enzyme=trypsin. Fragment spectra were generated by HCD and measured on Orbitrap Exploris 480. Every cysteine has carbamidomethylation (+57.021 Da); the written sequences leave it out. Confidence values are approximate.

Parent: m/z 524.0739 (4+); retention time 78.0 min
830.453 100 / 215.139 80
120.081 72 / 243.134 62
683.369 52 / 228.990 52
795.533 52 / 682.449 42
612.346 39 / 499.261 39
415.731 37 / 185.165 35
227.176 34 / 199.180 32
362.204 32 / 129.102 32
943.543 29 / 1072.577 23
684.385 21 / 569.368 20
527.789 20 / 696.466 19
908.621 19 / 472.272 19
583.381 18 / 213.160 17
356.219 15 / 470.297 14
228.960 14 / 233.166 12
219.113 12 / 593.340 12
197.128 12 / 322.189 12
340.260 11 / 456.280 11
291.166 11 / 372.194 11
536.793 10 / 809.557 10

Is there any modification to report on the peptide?
No, none to report.

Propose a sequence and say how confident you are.
VLDKLLILLEIFALHAGSK
Confidence in the match: 0.95
Also possible: none

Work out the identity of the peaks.
120.081: imm(F)
129.102: y1-H2O
185.165: a2
199.180: internal LL-CO
213.160: b2
215.139: internal LE-CO
219.113: internal FA
227.176: internal LL
243.134: internal LE
291.166: y3
322.189: internal ALH
340.260: internal LLI
356.219: internal LLE
362.204: y4
415.731: y8++
456.280: b4
470.297: internal LDKL
472.272: y9++
499.261: y5
527.789: y10-H2O++
536.793: y10++
569.368: b5
593.340: y11++
612.346: y6
682.449: b6
795.533: b7
830.453: y8
908.621: b8
943.543: y9
1072.577: y10

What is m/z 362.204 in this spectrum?
The signal at m/z 362.204 is annotated y4: the last 4 residues (AGSK), charge 1+.

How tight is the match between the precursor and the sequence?
Error +0.2 ppm vs. calculated m/z 524.0738.